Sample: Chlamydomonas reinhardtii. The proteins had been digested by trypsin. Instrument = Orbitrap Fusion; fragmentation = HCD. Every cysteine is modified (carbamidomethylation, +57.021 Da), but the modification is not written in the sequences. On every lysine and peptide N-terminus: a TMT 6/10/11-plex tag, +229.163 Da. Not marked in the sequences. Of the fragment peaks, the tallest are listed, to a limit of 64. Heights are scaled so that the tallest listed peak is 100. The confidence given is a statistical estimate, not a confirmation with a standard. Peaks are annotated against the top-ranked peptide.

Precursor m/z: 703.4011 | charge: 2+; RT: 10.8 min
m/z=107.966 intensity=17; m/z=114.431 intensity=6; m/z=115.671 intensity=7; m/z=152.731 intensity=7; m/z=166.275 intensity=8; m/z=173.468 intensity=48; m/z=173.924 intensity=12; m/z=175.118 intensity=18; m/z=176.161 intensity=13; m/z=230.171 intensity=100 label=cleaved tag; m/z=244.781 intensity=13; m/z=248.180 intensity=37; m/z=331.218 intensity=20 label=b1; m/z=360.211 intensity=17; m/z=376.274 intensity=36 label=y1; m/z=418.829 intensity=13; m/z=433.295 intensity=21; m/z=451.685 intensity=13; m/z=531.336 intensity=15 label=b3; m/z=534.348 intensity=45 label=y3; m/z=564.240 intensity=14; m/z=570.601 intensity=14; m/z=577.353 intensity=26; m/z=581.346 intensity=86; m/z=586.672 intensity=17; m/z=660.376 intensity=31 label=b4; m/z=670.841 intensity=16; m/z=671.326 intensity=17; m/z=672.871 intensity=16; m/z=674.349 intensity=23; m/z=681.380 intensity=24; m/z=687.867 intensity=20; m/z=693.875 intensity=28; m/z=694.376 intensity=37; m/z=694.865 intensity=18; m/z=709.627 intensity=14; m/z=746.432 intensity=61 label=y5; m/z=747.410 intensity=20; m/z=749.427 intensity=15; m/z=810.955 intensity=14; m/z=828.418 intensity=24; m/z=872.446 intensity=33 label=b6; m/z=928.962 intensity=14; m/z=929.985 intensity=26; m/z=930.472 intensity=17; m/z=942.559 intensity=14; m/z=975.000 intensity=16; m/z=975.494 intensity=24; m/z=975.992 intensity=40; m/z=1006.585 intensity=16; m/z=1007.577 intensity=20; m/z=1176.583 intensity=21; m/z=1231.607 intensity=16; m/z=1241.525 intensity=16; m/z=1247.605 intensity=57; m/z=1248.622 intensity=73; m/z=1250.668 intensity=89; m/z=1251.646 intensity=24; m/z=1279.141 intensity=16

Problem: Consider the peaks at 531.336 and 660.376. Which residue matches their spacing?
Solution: Taking the difference yields 129.040, in agreement with glutamate (E), residue mass 129.043.

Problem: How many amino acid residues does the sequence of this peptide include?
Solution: It contains 9 residues.

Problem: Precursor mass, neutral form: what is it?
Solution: That works out to 1404.788 Da: (m/z − 1.00728) × 2.

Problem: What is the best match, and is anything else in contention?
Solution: TVTEPDGTK
Estimated confidence: 95%
Alternatives: none close

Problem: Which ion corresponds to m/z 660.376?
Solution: The identity of the m/z 660.376 peak is b4: the first 4 residues (TVTE), charge 1+.